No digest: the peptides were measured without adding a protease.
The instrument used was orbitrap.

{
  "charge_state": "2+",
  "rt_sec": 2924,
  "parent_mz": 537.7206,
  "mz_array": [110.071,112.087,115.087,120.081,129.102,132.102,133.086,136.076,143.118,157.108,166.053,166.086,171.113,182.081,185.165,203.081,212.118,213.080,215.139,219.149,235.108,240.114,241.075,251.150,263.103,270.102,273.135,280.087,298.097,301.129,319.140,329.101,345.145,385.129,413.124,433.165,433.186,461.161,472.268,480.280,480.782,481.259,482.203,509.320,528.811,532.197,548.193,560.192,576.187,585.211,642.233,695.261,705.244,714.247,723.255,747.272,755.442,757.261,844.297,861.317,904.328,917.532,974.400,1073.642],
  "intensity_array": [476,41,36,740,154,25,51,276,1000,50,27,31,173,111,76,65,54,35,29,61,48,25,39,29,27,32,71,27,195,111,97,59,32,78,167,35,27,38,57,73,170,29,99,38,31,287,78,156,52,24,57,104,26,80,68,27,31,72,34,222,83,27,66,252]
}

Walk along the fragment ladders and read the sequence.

The precursor m/z of 537.7206 at charge 2+ translates to a neutral mass of 1073.427 Da.

Start at 19.018 (water plus a proton) and follow the y series from the C-terminus:
y1 182.081: +163.063 = Y
y2 345.145: +163.064 = Y
y3 482.203: +137.058 = H
y4 585.211: +103.008 = C
y5 642.233: +57.022 = G
y6 757.261: +115.028 = D
y7 904.328: +147.067 = F
MH+ - last y ion: 170.11 = perhaps A + V, or G + L/I (order unknown)

These singly charged ions give only part of the sequence: [170.11 Da]FDGCHYY.

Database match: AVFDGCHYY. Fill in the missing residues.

Gap 170.11 -> AV (170.106)
The peptide's calculated mass is 1073.428 Da.

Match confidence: high
Fragment ions: 110.071: imm(H), 120.081: imm(F), 136.076: imm(Y), 143.118: a2, 171.113: b2, 182.081: y1, 213.080: CH-28 internal, 235.108: FD-28 internal, 241.075: CH internal, 263.103: FD internal, 273.135: HY-28 internal, 298.097: GCH internal, 301.129: HY internal, 345.145: y2, 413.124: DGCH internal, 461.161: GCHY internal, 482.203: y3, 585.211: y4, 642.233: y5, 757.261: y6, 904.328: y7